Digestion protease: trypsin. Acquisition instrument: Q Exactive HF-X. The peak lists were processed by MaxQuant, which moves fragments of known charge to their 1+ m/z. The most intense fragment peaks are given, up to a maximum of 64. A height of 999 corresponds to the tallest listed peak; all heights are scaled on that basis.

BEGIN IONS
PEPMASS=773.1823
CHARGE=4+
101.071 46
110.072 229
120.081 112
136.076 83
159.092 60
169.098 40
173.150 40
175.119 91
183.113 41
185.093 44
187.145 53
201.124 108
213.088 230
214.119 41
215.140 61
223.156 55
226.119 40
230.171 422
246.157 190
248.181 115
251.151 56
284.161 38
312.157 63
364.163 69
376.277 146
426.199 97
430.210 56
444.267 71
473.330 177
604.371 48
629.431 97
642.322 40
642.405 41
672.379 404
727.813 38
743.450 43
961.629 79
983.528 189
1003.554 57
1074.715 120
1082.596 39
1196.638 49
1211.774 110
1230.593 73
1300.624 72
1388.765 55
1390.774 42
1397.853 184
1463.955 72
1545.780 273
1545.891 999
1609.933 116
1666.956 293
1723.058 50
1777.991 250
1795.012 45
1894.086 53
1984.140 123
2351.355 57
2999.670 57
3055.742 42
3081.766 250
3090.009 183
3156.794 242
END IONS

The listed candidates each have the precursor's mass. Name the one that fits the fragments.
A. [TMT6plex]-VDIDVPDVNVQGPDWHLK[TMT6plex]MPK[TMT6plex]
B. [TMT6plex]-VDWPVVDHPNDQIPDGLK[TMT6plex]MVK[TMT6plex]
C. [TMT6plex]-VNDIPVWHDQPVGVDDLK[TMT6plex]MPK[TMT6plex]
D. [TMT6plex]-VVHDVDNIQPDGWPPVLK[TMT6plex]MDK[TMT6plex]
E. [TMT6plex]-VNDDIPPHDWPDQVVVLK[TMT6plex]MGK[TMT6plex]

Candidate A, [TMT6plex]-VDIDVPDVNVQGPDWHLK[TMT6plex]MPK[TMT6plex]. Per candidate, the matched b and y ions number 16 for A, 2 for B, 5 for C, 2 for D and 1 for E.

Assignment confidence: firm, 99%
Interpreted peaks: y1+ 376.28, y2+ 473.33, y3+ 604.37, y4+ 961.63, y5+ 1074.72, y6+ 1211.77, y7+ 1397.85, y9+ 1609.93, y10+ 1666.96, y11+ 1795.01, y12+ 1894.09, b2+ 444.27, b4+ 672.38, b7+ 983.53, b8+ 1082.60, b9+ 1196.64, y11-NH3+ 1777.99, internal DVP 312.16, internal PDVN 426.20, immonium Q 101.07, immonium H 110.07, immonium W 159.09, intact tag 230.17